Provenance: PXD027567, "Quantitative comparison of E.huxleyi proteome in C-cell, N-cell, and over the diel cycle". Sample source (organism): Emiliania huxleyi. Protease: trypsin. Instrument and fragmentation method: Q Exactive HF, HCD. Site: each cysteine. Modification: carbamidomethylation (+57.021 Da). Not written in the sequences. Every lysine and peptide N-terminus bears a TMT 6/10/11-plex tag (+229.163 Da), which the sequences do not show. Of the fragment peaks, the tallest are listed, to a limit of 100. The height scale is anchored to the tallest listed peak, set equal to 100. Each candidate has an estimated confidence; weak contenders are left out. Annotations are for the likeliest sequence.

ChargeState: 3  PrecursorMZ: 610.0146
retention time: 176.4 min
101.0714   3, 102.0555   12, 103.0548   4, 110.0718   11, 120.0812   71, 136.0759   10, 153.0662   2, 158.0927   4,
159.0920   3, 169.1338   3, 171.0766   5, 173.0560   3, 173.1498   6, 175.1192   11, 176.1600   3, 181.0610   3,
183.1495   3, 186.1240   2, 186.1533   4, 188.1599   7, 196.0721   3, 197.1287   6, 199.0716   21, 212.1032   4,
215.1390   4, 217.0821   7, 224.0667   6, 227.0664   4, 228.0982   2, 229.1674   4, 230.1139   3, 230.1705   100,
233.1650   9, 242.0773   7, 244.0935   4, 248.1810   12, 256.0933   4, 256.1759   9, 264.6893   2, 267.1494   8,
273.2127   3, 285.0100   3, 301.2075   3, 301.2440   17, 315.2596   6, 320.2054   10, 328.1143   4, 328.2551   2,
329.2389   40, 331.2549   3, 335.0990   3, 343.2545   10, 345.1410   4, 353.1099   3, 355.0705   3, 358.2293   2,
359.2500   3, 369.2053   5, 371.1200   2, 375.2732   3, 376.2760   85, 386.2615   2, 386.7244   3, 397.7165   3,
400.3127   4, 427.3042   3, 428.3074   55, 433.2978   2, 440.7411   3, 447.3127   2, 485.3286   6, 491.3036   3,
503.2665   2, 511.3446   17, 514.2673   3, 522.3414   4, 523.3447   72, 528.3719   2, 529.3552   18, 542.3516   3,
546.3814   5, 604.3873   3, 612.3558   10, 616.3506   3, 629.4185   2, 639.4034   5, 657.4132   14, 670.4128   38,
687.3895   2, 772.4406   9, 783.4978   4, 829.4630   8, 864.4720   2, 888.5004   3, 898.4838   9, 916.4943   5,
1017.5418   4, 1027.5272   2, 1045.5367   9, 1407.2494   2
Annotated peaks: 101.07 immonium Q, 102.06 immonium E, 120.08 immonium F, 173.06 internal-DG, 199.07 internal-SE-H2O, 212.10 internal-TQ-H2O, 217.08 internal-SE, 230.11 internal-TQ, 230.17 whole tag, 244.09 internal-QD, 301.24 a1, 329.24 b1, 345.14 internal-TQD, 359.25 y1-NH3, 376.28 y1, 400.31 a2, 428.31 b2, 511.34 b3-H2O, 523.34 y2, 529.36 b3, 629.42 a4, 639.40 b4-H2O, 657.41 b4, 670.41 y3, 772.44 b5, 783.50 y4, 829.46 b6, 888.50 a7, 898.48 b7-H2O, 916.49 b7, 1017.54 a8, 1027.53 b8-H2O, 1045.54 b8
Leading candidate: VVTQDGSEIFFK
Match probability: 0.99
Monoisotopic mass: 1827.0184 Da
Precursor mass error: +2.0 ppm
Intensity explained: 69%
Backbone bonds with an ion: 11 of 11
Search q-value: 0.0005
Observed mass: 1827.022 Da